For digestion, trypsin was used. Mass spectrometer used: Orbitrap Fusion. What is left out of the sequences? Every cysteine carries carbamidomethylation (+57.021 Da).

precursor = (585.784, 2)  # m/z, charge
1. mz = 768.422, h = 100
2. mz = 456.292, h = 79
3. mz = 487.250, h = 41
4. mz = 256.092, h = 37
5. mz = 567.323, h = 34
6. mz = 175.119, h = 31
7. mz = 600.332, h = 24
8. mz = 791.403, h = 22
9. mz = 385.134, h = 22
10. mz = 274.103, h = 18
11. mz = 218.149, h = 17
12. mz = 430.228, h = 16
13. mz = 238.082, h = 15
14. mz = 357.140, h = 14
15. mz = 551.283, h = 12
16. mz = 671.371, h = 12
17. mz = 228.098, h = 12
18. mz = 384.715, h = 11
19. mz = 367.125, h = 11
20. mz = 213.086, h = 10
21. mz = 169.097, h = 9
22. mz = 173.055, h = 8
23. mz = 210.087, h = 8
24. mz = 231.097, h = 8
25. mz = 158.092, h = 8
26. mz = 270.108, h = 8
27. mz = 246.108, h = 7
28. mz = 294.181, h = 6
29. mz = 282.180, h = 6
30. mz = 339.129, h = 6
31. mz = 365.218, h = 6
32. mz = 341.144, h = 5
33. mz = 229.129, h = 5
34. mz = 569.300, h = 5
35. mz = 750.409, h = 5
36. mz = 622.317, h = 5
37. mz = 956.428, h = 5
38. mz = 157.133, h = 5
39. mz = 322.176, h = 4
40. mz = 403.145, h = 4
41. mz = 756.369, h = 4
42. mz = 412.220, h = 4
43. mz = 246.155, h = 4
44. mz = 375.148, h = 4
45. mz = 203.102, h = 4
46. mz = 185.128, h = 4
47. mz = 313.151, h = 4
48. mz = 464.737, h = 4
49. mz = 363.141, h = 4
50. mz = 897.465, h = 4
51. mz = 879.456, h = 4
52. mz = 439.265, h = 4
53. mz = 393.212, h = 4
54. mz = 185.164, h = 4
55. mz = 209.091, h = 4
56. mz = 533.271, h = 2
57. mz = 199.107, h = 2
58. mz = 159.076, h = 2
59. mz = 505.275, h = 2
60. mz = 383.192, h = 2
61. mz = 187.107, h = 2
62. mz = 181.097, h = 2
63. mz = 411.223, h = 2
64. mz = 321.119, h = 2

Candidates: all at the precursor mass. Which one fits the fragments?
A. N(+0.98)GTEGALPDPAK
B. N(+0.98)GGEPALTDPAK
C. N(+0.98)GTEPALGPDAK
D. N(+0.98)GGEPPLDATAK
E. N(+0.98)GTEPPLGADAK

N(+0.98)GTEPALGPDAK, candidate C. Matched b and y ions per candidate: 8 for A, 3 for B, 11 for C, 2 for D and 8 for E.

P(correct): 0.99
Assigned peaks: 218.149 -> y2 +AK; 430.228 -> y4 +PD; 487.250 -> y5 +G; 600.332 -> y6 +L; 671.371 -> y7 +A; 768.422 -> y8 +P; 384.715 -> y8 2+; 897.465 -> y9 +E; 173.055 -> b2 +N(+0.98)G; 274.103 -> b3 +T; 403.145 -> b4 +E; 412.220 -> y4-H2O; 750.409 -> y8-H2O; 879.456 -> y9-H2O; 256.092 -> b3-H2O; 385.134 -> b4-H2O; 246.108 -> a3; 375.148 -> a4; 157.133 -> internal AL-CO; 159.076 -> internal GT; 169.097 -> internal PA; 185.128 -> internal AL; 203.102 -> internal TE-CO; 213.086 -> internal PD; 231.097 -> internal TE; 270.108 -> internal GPD; 282.180 -> internal PAL; 341.144 -> internal GPDA; 383.192 -> internal LGPD; 411.223 -> internal EPAL; 551.283 -> internal PALGPD